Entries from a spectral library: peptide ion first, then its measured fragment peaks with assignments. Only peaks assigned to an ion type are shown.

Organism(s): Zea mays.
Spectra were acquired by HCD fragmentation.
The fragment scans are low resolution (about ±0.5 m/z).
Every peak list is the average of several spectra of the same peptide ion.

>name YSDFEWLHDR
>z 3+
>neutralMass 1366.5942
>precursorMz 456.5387
mass/charge Relative    ion
136.04      100         imm(Y)
726.45      37          y5
427.25      27          y3
175.13      26          y1
540.38      26          y4
855.50      16          y6
223.14      12          a2
159.09      12          imm(W)
727.45      10          y5 isotope
290.20      9           y2
251.19      7           b2
419.35      6           y6-H2O²⁺
501.84      6           y7²⁺
1002.64     5           y7
856.55      5           y6 isotope
541.35      5           y4 isotope
410.18      4           y3-NH3
837.55      4           y6-H2O
559.43      4           y8²⁺
363.93      4           y5²⁺
How sure: almost certain, 99%